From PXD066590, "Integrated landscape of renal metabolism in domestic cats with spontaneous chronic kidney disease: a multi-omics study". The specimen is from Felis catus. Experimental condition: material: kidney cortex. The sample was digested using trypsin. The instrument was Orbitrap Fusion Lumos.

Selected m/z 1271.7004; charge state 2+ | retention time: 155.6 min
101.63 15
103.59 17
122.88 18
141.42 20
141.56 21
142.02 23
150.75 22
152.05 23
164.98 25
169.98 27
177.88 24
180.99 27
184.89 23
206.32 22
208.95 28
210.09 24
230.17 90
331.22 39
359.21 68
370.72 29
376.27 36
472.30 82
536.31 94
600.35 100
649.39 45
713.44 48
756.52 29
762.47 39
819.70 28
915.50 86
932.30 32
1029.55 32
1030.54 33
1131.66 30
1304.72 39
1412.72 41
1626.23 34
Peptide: (+229.16)-ELQLSDNPLGDAGLQLLC(+57.02)K(+229.16) - 99%
Mods: a TMT 6/10/11-plex tag on the N-terminus, carbamidomethylation on C18 and a TMT 6/10/11-plex tag on K19; Molecular formula: C105[13C]8H190N26[15N]2O35S; Share of listed intensity explained: 56%; Bonds covered: 11 of 18; Order not fixed by the main ion series: S5-D6, P8-D11, A12-Q15
Peak assignments: 376.27 y(1) | 536.31 y(2) | 649.39 y(3) | 762.47 y(4) | 1131.66 y(8) | 359.21 b(1) | 472.30 b(2) | 600.35 b(3) | 713.44 b(4) | 915.50 b(6) | 1029.55 b(7) | 331.22 a(1) | 230.17 whole tag